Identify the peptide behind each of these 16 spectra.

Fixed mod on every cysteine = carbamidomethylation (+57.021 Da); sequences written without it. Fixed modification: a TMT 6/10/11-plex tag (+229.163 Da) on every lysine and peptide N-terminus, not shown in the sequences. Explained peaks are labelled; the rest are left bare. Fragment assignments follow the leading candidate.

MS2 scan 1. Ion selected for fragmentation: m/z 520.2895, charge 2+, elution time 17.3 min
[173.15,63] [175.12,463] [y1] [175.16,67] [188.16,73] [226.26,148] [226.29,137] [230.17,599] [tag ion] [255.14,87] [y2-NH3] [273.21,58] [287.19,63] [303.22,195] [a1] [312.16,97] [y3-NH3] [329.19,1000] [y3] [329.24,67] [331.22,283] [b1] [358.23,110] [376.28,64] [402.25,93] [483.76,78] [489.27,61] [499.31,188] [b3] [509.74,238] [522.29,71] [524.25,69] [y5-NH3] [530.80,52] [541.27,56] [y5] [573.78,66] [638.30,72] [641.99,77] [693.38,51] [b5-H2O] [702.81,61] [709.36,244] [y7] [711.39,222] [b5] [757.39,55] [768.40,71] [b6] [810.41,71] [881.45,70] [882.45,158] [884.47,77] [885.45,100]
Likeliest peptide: TPAPDGPR
How sure: highly likely, 95%
Alternative assignments: none
Elemental formula: C42[13C]4H75N12[15N]O14 | Measured neutral mass: 1038.564 Da

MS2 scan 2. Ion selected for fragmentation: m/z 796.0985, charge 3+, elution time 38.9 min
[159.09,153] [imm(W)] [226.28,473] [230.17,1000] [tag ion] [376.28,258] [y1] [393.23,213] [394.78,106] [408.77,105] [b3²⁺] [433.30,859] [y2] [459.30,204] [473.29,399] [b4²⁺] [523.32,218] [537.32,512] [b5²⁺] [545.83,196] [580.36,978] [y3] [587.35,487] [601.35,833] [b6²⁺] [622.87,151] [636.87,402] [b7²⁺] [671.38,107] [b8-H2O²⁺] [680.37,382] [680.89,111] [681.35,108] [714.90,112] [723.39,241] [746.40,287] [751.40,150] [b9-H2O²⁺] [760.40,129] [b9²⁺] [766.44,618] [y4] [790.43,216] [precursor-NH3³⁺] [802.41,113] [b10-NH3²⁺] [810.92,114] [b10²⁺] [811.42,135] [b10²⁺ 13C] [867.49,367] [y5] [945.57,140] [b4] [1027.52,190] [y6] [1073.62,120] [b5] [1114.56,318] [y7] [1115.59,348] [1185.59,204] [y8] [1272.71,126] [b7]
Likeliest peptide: TKQEQQASCTWFGK
How sure: almost certain, 99%
Alternative assignments: none
Elemental formula: C97[13C]12H171N24[15N]3O30S | Measured neutral mass: 2385.274 Da

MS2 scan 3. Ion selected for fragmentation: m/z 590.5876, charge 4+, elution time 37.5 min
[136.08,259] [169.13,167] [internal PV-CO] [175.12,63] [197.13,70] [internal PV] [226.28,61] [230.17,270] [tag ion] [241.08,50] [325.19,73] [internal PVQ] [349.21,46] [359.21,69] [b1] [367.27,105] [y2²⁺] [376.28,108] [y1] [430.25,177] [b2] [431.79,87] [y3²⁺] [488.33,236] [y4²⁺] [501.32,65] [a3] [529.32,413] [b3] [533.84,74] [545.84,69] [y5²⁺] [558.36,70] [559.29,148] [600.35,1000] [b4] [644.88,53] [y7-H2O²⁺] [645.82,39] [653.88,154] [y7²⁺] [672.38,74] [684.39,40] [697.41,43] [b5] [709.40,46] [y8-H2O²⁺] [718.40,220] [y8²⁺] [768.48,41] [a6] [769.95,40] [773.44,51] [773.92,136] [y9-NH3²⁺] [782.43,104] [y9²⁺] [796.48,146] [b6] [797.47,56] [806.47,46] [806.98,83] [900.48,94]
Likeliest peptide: EAVAPVQEESDLEKK
How sure: almost certain, 99%
Alternative assignments: none
Elemental formula: C95[13C]12H178N21[15N]3O34 | Measured neutral mass: 2358.321 Da

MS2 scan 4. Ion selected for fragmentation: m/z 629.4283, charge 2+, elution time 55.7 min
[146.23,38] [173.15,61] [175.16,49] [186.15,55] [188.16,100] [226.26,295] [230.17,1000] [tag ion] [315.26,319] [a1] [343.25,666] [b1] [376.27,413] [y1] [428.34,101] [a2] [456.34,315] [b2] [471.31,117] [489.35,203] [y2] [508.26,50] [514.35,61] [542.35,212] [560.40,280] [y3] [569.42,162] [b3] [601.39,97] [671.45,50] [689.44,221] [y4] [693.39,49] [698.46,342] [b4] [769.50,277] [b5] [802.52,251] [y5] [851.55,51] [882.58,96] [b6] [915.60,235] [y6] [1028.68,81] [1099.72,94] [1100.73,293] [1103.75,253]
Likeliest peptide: LILEALK
How sure: almost certain, 98%
Alternative assignments: none
Elemental formula: C54[13C]8H110N10[15N]2O14 | Measured neutral mass: 1256.842 Da

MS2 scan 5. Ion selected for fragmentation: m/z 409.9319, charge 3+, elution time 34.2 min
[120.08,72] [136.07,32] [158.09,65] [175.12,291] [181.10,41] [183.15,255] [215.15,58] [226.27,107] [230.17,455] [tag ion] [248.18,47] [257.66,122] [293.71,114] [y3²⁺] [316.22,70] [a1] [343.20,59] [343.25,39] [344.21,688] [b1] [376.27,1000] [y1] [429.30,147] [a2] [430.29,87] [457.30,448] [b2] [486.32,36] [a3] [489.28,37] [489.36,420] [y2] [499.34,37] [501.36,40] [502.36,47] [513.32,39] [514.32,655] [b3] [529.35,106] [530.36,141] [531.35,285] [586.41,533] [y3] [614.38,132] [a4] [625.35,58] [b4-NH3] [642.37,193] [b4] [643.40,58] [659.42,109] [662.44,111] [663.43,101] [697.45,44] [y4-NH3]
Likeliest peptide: NLGQPIK
How sure: almost certain, 99%
Alternative assignments: none
Elemental formula: C50[13C]8H100N12[15N]2O14 | Measured neutral mass: 1226.774 Da

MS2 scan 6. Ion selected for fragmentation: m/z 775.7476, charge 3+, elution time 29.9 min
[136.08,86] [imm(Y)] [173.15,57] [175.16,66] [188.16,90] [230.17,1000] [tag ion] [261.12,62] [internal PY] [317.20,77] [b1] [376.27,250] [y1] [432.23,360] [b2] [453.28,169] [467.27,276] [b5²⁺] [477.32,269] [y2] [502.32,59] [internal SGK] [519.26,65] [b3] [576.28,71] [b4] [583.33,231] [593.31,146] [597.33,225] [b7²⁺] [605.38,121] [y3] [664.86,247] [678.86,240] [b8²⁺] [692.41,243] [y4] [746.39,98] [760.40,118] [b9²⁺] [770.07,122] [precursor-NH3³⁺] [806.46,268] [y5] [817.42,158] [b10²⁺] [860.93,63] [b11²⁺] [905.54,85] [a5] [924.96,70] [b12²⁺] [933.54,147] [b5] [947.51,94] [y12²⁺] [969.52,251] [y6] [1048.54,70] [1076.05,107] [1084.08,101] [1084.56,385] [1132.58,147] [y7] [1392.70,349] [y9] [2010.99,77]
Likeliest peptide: SDSGKPYYYNSQTK
How sure: almost certain, 99%
Alternative assignments: none
Elemental formula: C96[13C]12H164N21[15N]3O32 | Measured neutral mass: 2324.221 Da

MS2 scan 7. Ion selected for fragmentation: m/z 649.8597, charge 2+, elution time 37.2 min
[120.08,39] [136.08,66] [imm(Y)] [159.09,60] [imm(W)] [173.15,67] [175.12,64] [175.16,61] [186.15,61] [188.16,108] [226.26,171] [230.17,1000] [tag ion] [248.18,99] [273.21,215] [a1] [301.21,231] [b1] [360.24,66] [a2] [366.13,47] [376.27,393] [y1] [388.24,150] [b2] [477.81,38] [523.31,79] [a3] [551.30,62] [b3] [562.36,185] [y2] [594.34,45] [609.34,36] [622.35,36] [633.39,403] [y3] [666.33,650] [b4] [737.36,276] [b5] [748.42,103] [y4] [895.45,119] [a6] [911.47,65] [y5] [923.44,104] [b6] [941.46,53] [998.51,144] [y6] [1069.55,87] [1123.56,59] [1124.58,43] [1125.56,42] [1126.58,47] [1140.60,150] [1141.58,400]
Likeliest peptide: ASYDAWK
How sure: almost certain, 99%
Alternative assignments: none
Elemental formula: C55[13C]8H93N11[15N]2O16 | Measured neutral mass: 1297.705 Da

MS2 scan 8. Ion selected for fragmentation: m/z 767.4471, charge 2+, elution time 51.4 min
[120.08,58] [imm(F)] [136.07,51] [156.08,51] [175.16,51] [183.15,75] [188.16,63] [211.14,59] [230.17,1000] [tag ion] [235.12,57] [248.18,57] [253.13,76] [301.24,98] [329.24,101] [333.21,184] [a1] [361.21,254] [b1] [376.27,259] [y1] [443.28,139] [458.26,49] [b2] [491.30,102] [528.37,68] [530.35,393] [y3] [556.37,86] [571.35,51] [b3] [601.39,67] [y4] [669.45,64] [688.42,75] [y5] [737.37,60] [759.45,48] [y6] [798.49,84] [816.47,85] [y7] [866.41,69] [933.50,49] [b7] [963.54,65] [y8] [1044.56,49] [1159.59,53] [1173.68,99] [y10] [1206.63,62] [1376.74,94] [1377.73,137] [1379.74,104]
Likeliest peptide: MPLFGASAPGK
How sure: almost certain, 99%
Alternative assignments: none
Elemental formula: C65[13C]8H118N14[15N]2O17S | Measured neutral mass: 1532.880 Da

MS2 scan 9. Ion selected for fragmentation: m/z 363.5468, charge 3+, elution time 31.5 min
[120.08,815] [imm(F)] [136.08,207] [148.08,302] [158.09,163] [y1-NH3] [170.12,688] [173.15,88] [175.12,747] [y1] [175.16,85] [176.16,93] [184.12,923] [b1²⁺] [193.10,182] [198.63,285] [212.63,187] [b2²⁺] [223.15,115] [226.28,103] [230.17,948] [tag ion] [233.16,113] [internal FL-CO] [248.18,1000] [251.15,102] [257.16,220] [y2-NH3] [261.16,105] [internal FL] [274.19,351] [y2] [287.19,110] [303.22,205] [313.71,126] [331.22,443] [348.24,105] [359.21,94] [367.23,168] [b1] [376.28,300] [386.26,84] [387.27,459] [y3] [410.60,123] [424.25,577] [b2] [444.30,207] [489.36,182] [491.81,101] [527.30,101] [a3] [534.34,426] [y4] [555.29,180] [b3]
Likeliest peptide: HGMFLVR
How sure: almost certain, 99%
Alternative assignments: none
Elemental formula: C47[13C]4H82N13[15N]O10S | Measured neutral mass: 1087.619 Da

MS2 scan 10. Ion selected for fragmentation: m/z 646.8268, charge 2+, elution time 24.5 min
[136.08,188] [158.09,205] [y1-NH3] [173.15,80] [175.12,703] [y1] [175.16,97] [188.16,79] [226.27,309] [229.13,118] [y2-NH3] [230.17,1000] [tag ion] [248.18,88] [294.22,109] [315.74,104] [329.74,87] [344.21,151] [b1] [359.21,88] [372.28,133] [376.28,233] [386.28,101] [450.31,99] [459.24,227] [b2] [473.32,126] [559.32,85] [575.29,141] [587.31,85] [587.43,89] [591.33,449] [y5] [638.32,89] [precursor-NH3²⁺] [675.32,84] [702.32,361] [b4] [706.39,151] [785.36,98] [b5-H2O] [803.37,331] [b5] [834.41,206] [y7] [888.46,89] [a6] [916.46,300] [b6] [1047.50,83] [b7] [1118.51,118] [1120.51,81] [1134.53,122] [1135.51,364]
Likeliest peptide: NDQDTLMAR
How sure: almost certain, 99%
Alternative assignments: none
Elemental formula: C49[13C]4H90N15[15N]O19S | Measured neutral mass: 1291.639 Da

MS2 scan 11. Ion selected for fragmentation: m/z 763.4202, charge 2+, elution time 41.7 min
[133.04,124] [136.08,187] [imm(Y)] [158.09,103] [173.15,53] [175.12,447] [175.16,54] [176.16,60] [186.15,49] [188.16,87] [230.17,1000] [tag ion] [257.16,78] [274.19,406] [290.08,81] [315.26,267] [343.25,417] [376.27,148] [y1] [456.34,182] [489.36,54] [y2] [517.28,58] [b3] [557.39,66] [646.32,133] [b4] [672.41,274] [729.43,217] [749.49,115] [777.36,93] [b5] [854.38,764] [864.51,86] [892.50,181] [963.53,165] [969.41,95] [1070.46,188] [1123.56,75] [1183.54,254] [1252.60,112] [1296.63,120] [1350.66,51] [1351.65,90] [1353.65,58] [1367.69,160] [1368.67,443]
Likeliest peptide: SAEEMPYLK
How sure: highly likely, 90%
Alternative assignments: none
Elemental formula: C63[13C]8H114N12[15N]2O20S | Measured neutral mass: 1524.826 Da

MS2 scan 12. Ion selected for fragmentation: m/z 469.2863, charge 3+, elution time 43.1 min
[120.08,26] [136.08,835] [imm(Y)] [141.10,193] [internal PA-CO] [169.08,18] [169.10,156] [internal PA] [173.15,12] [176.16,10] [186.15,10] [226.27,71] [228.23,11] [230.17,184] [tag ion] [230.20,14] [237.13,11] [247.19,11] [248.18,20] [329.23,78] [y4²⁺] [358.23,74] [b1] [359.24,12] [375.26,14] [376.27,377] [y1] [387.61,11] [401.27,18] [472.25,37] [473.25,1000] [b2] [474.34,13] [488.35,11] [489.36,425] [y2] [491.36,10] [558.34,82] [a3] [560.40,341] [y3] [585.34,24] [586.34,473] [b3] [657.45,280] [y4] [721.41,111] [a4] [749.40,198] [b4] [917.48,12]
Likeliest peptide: QDLYPALK
How sure: almost certain, 99%
Alternative assignments: none
Elemental formula: C60[13C]8H110N12[15N]2O17 | Measured neutral mass: 1404.837 Da

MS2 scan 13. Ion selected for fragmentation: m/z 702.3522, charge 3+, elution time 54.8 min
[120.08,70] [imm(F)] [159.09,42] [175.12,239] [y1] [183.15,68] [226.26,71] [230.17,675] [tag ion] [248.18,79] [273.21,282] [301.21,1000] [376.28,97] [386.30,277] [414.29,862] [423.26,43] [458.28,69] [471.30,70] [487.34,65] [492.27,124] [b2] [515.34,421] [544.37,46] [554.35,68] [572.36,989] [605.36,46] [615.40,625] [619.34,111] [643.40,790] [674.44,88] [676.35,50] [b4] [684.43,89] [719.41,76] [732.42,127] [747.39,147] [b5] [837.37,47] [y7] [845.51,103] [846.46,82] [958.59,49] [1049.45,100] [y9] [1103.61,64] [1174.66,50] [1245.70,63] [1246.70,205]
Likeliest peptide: FDPSAVPLPDTDMDSLR
How sure: highly likely, 90%
Alternative assignments: none
Elemental formula: C89[13C]4H146N21[15N]O31S | Measured neutral mass: 2104.035 Da

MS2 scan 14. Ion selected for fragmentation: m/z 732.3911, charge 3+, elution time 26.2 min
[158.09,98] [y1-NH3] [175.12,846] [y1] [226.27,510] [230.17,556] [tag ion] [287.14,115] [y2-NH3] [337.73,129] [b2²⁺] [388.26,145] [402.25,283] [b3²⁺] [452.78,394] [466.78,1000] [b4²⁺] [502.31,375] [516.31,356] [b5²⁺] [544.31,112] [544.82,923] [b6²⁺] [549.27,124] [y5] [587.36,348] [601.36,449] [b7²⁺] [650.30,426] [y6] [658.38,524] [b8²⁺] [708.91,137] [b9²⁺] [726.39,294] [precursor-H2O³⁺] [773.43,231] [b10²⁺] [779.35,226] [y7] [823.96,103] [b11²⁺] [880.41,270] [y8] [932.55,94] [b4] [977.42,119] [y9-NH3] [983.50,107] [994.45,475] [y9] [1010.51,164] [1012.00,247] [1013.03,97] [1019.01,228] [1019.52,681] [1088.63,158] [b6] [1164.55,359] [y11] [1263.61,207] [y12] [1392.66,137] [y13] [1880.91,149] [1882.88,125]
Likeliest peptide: SKEEVGINTETSSAER
How sure: almost certain, 99%
Alternative assignments: none
Elemental formula: C85[13C]8H157N23[15N]2O35 | Measured neutral mass: 2194.151 Da

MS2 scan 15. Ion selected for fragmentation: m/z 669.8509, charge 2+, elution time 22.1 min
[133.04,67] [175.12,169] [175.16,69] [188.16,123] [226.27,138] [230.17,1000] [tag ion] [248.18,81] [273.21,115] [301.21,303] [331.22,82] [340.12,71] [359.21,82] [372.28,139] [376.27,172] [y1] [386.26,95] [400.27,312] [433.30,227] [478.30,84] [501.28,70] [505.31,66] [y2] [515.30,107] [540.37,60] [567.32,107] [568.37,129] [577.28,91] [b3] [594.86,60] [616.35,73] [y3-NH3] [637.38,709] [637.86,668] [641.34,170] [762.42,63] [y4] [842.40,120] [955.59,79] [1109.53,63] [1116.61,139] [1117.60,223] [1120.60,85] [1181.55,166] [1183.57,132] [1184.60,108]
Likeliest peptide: MTDEQEK
How sure: highly likely, 90%
Alternative assignments: none
Elemental formula: C50[13C]8H97N11[15N]2O20S | Measured neutral mass: 1337.687 Da

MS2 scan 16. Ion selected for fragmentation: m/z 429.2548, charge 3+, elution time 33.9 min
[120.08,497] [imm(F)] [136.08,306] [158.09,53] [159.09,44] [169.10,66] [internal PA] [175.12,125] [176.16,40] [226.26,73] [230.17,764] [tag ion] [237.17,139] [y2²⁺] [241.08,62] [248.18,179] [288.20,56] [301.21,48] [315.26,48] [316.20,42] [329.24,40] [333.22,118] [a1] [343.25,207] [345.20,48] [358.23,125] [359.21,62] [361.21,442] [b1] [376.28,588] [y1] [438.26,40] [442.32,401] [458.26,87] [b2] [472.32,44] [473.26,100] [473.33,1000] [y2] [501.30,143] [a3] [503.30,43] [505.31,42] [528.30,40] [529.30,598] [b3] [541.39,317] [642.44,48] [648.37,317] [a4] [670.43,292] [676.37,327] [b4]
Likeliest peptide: MPAFHPK
How sure: almost certain, 99%
Alternative assignments: none
Elemental formula: C55[13C]8H98N12[15N]2O12S | Measured neutral mass: 1284.743 Da

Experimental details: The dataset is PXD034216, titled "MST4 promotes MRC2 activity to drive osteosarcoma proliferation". organism=Homo sapiens. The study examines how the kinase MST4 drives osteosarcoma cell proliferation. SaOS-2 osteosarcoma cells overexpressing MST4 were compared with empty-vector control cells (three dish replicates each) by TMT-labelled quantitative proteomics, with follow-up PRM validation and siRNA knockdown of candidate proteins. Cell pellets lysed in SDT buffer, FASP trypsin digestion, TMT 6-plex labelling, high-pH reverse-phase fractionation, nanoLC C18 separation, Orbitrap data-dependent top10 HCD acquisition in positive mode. Digest: trypsin. Fragmentation was carried out by HCD, with Orbitrap Fusion as the instrument.